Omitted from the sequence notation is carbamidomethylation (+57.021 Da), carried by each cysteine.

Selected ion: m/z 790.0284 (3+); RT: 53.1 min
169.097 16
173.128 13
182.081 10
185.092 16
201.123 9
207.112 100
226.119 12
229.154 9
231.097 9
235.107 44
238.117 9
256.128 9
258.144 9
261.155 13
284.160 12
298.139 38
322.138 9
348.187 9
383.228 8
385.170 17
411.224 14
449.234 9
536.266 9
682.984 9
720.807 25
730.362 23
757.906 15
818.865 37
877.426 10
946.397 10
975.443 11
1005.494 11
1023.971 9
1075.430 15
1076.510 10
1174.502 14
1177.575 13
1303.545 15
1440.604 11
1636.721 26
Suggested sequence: SFSPAEIPVHEVECSYSTSNK
Match confidence: very strong, 99%
Could also be: none in contention
Theoretical neutral mass: 2367.0689 Da
Matched intensity: 74%
Taxon: Homo sapiens
Residues whose order the peaks leave open: S1-F2, A5-I7, P8-V9, C14-Y16, N20-K21
Interpreted peaks: 261.155 -> y2; 348.187 -> y3; 449.234 -> y4; 536.266 -> y5; 946.397 -> y8; 1075.430 -> y9; 1174.502 -> y10; 1303.545 -> y11; 1440.604 -> y12; 720.807 -> y12^2+; 1636.721 -> y14; 818.865 -> y14^2+; 975.443 -> y17^2+; 1023.971 -> y18^2+; 682.984 -> y18^3+; 235.107 -> b2; 322.138 -> b3; 385.170 -> y7-NH3^2+; 207.112 -> a2; 169.097 -> int(PA); 185.092 -> int(SP); 238.117 -> int(SPA-H2O); 256.128 -> int(SPA); 298.139 -> int(PAE); 411.224 -> int(PAEI)

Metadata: The biological material was derived from Homo sapiens. Conditions of this sample: clinical group: rheumatoid arthritis; material: CD14+ monocytes; treatment: tocilizumab; time: 4 months; method: LC-MS/MS Q Exactive. Fragmentation | HCD.